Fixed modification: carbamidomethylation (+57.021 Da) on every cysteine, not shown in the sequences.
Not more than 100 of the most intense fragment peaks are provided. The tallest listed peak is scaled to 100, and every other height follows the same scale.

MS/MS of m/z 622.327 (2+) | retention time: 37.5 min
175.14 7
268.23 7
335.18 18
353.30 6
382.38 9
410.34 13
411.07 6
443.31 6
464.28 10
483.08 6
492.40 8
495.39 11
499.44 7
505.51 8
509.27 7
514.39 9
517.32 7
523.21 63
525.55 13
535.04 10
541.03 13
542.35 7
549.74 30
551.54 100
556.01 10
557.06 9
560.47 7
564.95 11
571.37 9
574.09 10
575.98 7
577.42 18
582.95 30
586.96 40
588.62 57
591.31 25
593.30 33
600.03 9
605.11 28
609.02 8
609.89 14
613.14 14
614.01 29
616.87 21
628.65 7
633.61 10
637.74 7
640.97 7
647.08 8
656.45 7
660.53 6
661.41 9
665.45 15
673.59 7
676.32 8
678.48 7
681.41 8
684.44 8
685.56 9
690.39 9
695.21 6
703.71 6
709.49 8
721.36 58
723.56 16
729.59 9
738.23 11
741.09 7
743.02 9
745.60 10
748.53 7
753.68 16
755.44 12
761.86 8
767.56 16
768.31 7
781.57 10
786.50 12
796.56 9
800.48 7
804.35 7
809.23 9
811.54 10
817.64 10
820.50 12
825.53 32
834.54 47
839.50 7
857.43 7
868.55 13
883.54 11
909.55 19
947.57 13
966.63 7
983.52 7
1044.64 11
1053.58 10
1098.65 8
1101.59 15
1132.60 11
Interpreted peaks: y1 +R (175.14) | y2 +C (335.18) | y3 +E (464.28) | y4 +E (593.30) | y5 +K (721.36) | y6 +L (834.54) | y7 +L (947.57) | y8 +P (1044.64) | y9 +G (1101.59) | y9^2 (551.54) | y10^2 +A (586.96) | b5 (410.34) | b9 (909.55) | a6 (495.39) | b6 or y8^2 (523.21)
Proposed peptides:
1. AAGPLLKEECR [0.99]
Modifications: only the fixed ones | Molecular formula: C52H90N16O17S | Protein: ADP-ribose glycohydrolase MACROD1 isoform X1 (MACROD1, A0ABM5F3R2) | Protein's organism: Pogona vitticeps | Order not fixed by the main ion series: none

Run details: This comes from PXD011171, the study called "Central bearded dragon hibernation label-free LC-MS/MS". The biological source of the sample is Pogona vitticeps. The proteins underwent trypsin digestion. The instrument was Orbitrap Fusion Lumos. Fragment tolerance: 0.5 m/z.